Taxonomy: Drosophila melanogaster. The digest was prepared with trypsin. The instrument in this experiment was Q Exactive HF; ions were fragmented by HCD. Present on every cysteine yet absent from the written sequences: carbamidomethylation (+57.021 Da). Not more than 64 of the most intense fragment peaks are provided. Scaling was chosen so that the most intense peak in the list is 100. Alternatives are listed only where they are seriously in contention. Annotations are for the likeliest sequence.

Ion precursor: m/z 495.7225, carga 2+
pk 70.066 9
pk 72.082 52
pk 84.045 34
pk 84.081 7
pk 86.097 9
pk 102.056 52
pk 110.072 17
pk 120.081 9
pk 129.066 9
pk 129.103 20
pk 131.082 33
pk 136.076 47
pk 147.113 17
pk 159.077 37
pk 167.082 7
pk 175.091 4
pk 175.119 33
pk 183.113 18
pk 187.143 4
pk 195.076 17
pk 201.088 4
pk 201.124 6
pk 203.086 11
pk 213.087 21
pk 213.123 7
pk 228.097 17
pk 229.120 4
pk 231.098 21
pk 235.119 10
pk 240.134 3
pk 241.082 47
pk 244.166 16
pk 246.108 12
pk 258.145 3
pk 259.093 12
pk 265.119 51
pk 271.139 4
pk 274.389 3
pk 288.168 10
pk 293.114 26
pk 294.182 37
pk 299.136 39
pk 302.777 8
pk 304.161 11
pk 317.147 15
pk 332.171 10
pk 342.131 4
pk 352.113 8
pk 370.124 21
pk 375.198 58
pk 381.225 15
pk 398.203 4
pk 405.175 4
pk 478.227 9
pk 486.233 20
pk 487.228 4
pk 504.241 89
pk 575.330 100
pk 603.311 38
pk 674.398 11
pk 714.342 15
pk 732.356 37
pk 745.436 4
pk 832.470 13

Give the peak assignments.
- 72.082: immonium V
- 84.045: immonium E-H2O
- 102.056: a1
- 175.119: y1
- 231.098: a2
- 241.082: b2-H2O
- 259.093: b2
- 304.161: y2
- 370.124: b3-H2O
- 375.198: y3
- 486.233: y4-H2O
- 504.241: y4
- 603.311: y5
- 714.342: y6-H2O
- 732.356: y6

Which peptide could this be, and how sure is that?
1) EEEVEAER, high

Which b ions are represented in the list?
b2.